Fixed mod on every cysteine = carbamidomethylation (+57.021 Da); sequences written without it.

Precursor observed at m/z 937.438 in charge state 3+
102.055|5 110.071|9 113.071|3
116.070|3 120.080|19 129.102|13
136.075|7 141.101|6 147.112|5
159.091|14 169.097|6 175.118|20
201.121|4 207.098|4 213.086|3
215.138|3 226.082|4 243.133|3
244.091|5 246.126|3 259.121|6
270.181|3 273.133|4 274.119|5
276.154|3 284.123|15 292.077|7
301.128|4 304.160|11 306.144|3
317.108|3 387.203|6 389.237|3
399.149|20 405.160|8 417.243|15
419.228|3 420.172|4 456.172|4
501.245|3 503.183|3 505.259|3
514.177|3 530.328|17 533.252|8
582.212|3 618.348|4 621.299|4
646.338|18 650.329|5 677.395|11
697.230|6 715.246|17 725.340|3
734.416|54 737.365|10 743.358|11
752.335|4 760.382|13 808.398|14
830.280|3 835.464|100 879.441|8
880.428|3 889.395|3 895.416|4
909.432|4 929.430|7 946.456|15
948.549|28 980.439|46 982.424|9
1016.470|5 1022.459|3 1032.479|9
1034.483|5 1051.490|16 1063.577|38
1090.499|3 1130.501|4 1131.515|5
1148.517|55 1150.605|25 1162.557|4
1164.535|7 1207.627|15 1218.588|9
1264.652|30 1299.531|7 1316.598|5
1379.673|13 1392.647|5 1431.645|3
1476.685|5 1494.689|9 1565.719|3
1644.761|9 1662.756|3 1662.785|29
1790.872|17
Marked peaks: {"175.118": "y1 +R", "304.160": "y2 +E", "417.243": "y3 +I", "530.328": "y4 +I", "677.395": "y5 +F", "734.416": "y6 +G", "835.464": "y7 +T", "948.549": "y8 +I", "1063.577": "y9 +D", "1150.605": "y10 +S", "1207.627": "y11 +G", "1264.652": "y12 +G", "1379.673": "y13 +D", "1494.689": "y14 +D", "1662.785": "y16 +PA", "420.172": "b3 +KMC", "533.252": "b4 +L", "646.338": "b5 +L", "760.382": "b6 +N", "946.456": "b7 +W", "1148.517": "b9 +SD", "1316.598": "b11 +PA", "1431.645": "b12 +D", "1476.685": "y14-H2O", "743.358": "b6-NH3", "929.430": "b7-NH3", "1016.470": "b8-NH3", "1130.501": "b9-H2O", "505.259": "a4", "141.101": "PA-CO internal", "169.097": "PA internal", "213.086": "DP internal", "215.138": "IT internal", "243.133": "IE internal", "246.126": "CL-CO internal", "273.133": "NW-CO internal", "274.119": "CL internal", "284.123": "DPA internal", "292.077": "MC internal", "301.128": "NW internal", "306.144": "TGF internal", "317.108": "DGGS internal", "387.203": "CLL internal", "399.149": "DPAD internal", "405.160": "MCL internal", "419.228": "ITGF internal", "456.172": "PADDG internal", "501.245": "CLLN internal", "503.183": "NWSD internal", "102.055": "imm(E)", "120.080": "imm(F)", "159.091": "imm(W)"}
Possible peptides:
1. KMCLLNWSDPADDGGSDITGFIIER | 99%
Mods: only the fixed ones | Matched intensity: 68% | Cleavages seen: 20 of 24 | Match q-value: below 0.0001 | Order not shown by the fragments: K1-C3, S8-D9, P10-A11

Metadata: Taxon: Mus musculus. Recorded for this sample: material: heart. Protease for the digest: trypsin. Spectra were acquired on Q Exactive.